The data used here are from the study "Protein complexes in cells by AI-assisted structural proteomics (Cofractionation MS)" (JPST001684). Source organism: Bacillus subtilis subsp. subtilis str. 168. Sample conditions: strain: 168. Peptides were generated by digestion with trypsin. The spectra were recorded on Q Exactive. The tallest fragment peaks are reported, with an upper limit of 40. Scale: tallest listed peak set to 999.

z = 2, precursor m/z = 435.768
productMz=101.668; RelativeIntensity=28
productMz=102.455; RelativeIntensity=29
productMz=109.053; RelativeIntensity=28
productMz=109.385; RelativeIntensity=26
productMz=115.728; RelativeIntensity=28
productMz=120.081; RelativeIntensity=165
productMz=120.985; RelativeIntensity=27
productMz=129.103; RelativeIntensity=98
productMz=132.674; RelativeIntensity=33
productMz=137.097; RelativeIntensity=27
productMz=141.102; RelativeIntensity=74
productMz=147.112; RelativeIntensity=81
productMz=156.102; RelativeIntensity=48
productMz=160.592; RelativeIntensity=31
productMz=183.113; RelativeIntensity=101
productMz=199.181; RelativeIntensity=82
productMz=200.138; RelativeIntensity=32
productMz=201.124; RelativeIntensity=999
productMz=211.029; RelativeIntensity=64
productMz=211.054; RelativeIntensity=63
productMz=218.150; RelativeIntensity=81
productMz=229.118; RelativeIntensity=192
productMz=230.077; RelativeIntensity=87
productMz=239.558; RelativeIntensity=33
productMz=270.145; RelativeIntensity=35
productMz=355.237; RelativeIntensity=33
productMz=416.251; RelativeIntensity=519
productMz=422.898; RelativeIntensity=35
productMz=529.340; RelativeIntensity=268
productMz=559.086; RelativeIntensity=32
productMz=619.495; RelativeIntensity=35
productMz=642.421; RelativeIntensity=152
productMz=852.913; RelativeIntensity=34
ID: DLLLPTAK
Estimated confidence: 99%
Runners-up: nothing close
Monoisotopic mass: 869.5222 Da; Intensity explained: 68%; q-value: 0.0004; From protein: Protein AroA(G) (aroA, P39912); Stretches of unproven order: D1-L2, P5-T6
Annotation: y1+ (147.112), y2+ (218.150), y4+ (416.251), y5+ (529.340), y6+ (642.421), b2+ (229.118), y1-H2O+ (129.103), y2-H2O+ (200.138), a2+ (201.124), int. PTA (270.145)